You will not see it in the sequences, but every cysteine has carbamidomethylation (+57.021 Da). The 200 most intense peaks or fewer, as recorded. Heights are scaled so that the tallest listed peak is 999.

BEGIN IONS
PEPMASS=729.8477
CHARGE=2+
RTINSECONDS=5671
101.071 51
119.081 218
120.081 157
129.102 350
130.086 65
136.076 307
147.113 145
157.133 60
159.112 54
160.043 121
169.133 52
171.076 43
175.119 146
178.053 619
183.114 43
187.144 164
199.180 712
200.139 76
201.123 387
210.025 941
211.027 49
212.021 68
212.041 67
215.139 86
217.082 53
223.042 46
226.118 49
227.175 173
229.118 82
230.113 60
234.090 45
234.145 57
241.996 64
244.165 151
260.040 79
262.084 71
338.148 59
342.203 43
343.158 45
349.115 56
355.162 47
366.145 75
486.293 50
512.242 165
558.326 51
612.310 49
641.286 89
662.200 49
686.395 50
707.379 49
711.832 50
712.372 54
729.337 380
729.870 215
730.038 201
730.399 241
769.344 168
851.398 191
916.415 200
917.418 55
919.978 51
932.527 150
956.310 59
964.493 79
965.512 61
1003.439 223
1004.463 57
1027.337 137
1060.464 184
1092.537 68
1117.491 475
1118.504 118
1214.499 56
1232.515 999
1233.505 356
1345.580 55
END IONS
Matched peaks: 175.12 [y1 +R], 512.24 [y4 +YSS], 641.29 [y5 +E], 769.34 [y6 +Q], 916.42 [y7 +F], 1003.44 [y8 +S], 1060.46 [y9 +G], 1117.49 [y10 +G], 1232.52 [y11 +D], 1345.58 [y12 +L], 227.18 [b2 +LL], 342.20 [b3 +D], 1214.50 [y11-H2O], 199.18 [a2], 201.12 [internal LD-CO], 229.12 [internal LD], 343.16 [internal LDGG], 101.07 [immonium Q], 120.08 [immonium F], 136.08 [immonium Y], 917.42 [y7 iso1], 1118.50 [y10 iso1]
Best hit: LLDGGSFQEYSSR (prob. 99%)
Elemental formula: C63H95N17O23 | Calculated mass: 1457.6787 Da | Share of listed intensity explained: 42% | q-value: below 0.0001 | Measured neutral mass: 1457.681 Da | Residues whose order the peaks leave open: Y10-S12

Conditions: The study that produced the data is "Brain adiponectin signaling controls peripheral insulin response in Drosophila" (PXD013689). The sample derives from Drosophila melanogaster. Sample conditions: material: whole larvae lysate; extract: anti-Myc immunoprecipitation. Proteins were digested with trypsin. Mass spectrometer used: Q Exactive.